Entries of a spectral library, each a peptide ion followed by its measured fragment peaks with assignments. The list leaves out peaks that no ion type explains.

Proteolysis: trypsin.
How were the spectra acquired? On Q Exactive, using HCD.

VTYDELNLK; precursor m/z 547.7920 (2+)
129.10(999) y1-H2O
130.09(56) y1-NH3
136.08(280) Imm-Y
147.11(116) y1
173.13(335) a2
183.11(40) b2-H2O
201.12(200) b2
242.19(52) y2-H2O
260.20(37) y2
357.22(80) y3-NH3
358.16(33) internal DEL
374.24(107) y3
408.14(45) internal YDE
472.20(33) internal DELN
487.32(67) y4
616.37(102) y5
731.40(216) y6
894.46(248) y7
995.50(125) y8
Probability: 99%

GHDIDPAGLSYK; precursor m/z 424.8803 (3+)
110.07(173) Imm-H
129.10(664) y1-H2O
130.09(273) y1-NH3
136.08(492) Imm-Y
147.11(510) y1
195.09(344) b2
240.13(120) internal GLS-H2O
258.15(135) internal GLS
310.11(300) b3
310.18(231) y2
318.14(205) b6²⁺
397.21(297) y3
423.20(142) b4
481.20(83) internal HDID
510.30(90) y4
520.22(100) b5-H2O
538.23(999) b5
567.31(579) y5
635.28(135) b6
638.35(182) y6
Probability: 99%

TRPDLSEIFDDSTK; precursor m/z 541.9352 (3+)
120.08(752) Imm-F
129.10(204) y1-H2O
130.09(97) y1-NH3
147.11(163) y1
159.09(99) y3-H2O²⁺
173.13(63) internal LS-CO
199.07(91) internal SE-H2O
201.12(106) internal LS
213.09(118) internal PD
217.08(72) internal SE
229.12(109) internal DL
241.13(104) b2-NH3
248.16(138) y2
258.16(132) b2
263.10(71) internal FD
326.17(67) internal PDL
326.67(89) b6-H2O²⁺
335.19(200) y3
335.68(55) b6²⁺
378.13(70) internal FDD
450.22(266) y4
470.24(577) b4
565.24(359) y5
583.32(319) b5
652.34(331) b6-H2O
670.35(245) b6
712.31(808) y6
771.40(213) a7
781.39(80) b7-H2O
799.39(999) b7
825.39(264) y7
912.47(159) b8
954.44(104) y8
Probability: 99%

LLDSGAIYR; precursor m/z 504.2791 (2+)
136.08(159) Imm-Y
175.12(165) y1
199.18(722) a2
227.18(139) b2
321.15(88) y2-NH3
331.12(63) internal DSGA
522.30(45) y4
579.32(108) y5
666.36(514) y6
670.37(65) b7
763.37(80) y7-H2O
781.38(999) y7
894.47(161) y8
Probability: 99%